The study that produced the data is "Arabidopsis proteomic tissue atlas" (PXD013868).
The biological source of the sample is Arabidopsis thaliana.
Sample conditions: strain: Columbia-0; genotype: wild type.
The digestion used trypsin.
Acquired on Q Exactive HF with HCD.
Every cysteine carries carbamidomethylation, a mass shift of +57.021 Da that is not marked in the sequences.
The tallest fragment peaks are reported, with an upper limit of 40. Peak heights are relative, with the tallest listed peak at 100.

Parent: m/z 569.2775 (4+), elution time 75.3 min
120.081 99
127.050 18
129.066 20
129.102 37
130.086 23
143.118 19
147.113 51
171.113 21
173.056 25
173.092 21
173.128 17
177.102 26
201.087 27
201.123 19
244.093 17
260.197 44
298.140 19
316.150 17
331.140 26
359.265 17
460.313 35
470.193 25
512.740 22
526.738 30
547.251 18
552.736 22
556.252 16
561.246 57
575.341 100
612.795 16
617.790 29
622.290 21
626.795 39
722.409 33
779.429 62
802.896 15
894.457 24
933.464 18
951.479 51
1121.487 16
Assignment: AEKDHEDNLSLAGDGFDTVIK
Match confidence: 0.99
Other possibilities: none
Mass error: -0.1 ppm; Bond coverage: 13 of 20; Precursor neutral mass: 2273.081 Da; Residues whose order the peaks leave open: A1-E2, K3-N8, S10-L11
Fragment annotation: 575.34: y5; 120.08: imm. F; 779.43: y7; 561.25: b10-H2O++; 951.48: y9; 147.11: y1; 260.20: y2; 626.80: b11++; 129.10: y1-H2O; 460.31: y4; 722.41: y6; 526.74: b9++; 617.79: b11-H2O++; 201.09: b2; 173.06: int GD; 470.19: b8++; 894.46: y8; 130.09: y1-NH3; 173.09: a2; 129.07: int AG; 298.14: int DTV-H2O; 201.12: int LS; 933.46: y9-H2O; 173.13: int LS-CO; 316.15: int DTV; 244.09: int AGD; 359.27: y3; 1121.49: b10-H2O